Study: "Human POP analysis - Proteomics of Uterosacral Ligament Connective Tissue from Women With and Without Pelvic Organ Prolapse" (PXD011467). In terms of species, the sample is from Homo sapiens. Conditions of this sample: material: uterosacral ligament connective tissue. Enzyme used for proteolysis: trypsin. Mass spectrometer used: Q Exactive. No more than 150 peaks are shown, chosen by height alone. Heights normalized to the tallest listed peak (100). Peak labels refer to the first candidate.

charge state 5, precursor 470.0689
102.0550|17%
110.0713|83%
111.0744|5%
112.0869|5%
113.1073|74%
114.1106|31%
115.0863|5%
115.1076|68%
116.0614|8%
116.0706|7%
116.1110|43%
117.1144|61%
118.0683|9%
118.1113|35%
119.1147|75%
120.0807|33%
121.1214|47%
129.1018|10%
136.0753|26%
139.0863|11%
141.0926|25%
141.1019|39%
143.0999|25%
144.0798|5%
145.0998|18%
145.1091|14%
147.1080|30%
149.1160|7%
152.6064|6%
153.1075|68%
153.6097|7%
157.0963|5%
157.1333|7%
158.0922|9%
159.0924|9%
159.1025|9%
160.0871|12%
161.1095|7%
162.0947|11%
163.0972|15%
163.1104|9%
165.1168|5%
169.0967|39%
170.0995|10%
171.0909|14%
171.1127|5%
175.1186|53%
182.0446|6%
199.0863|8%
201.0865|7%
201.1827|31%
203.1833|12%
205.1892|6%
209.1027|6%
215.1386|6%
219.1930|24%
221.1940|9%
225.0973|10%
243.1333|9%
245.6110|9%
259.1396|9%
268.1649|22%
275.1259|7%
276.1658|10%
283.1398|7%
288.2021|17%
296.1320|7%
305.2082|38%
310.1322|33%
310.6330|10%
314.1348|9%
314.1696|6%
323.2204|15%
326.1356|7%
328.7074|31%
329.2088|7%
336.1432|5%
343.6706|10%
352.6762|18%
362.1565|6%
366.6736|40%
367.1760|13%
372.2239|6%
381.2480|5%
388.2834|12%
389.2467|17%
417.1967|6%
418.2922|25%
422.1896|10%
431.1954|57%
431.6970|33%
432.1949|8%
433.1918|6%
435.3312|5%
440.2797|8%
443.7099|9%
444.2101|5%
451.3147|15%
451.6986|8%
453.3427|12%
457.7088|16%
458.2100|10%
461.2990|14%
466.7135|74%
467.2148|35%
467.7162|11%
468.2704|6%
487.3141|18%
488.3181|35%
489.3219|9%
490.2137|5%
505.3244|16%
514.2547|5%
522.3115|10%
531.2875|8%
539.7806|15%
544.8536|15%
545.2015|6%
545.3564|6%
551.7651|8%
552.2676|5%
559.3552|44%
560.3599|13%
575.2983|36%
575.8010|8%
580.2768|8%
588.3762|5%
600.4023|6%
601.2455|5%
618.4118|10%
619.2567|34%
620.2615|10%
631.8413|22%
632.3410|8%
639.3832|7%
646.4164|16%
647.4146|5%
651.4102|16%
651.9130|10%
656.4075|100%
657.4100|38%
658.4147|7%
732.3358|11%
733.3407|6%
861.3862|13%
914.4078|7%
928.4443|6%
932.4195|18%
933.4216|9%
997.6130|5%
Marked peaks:
- y1, 175.1186
- y2, 276.1658
- y3, 389.2467
- y4, 488.3181
- y5, 559.3552
- y6, 656.4075
- y6^2, 328.7074
- y7^2, 544.8536
- y10^2, 651.4102
- b2, 225.0973
- b3, 362.1565
- b4, 433.1918
- b5, 490.2137
- b5^2, 245.6110
- b6, 619.2567
- b6^2, 310.1322
- b7, 732.3358
- b7^2, 366.6736
- b8, 861.3862
- b8^2, 431.1954
- b9, 932.4195
- b9^2, 466.7135
- b11^2, 551.7651
- b12^2, 580.2768
- y1-NH3, 158.0922
- y2-NH3, 259.1396
- y3-NH3, 372.2239
- y6-NH3, 639.3832
- b6-H2O, 601.2455
- b8-H2O^2, 422.1896
- b9-H2O, 914.4078
- b9-H2O^2, 457.7088
- b10-H2O^2, 514.2547
- internal GV-CO, 129.1018
- internal PA-CO, 141.1019
- internal GV, 157.0963
- internal PA, 169.0967
- internal LG, 171.1127
- internal EA, 201.0865
- internal HA, 209.1027
- internal LT, 215.1386
- internal EL, 243.1333
- internal PAV, 268.1649
- internal SHA, 296.1320
- internal LEA, 314.1696
- internal PAVL, 381.2480
- internal GGVK(itraq8), 646.4164
- E immonium, 102.0550
- H immonium, 110.0713
- R-NH3 immonium, 112.0869
- reporter ion, 113.1073
- reporter ion, 114.1106
- reporter ion, 115.1076
- reporter ion, 116.1110
- reporter ion, 117.1144
- reporter ion, 118.1113
- reporter ion, 119.1147
- reporter ion, 121.1214
- H immonium M+1, 111.0744
- internal PA M+1, 170.0995
- b6^2 M+1, 310.6330
- y6^2 M+1, 329.2088
- b7^2 M+1, 367.1760
- b8^2 M+1, 431.6970
- b8^2 M+2, 432.1949
- b9-H2O^2 M+1, 458.2100
- b9^2 M+1, 467.2148
- b9^2 M+2, 467.7162
- y4 M+1, 489.3219
- y7^2 M+1, 545.3564
- b11^2 M+1, 552.2676
- y5 M+1, 560.3599
- b6 M+1, 620.2615
- internal GGVK(itraq8) M+1, 647.4146
- y10^2 M+1, 651.9130
- y6 M+1, 657.4100
- y6 M+2, 658.4147
- b7 M+1, 733.3407
- b9 M+1, 933.4216
Proposed peptide: HSHAGELEALGGVK(itraq8)PAVLTR
Confidence: 99%
Elemental formula: C96[13C]7H172N31[15N]O30 | Calculated monoisotopic mass: 2345.3122 Da | Error: -1.8 ppm | Matched intensity: 65% | Bond coverage: 18 of 19 | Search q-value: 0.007 | Organism: Homo sapiens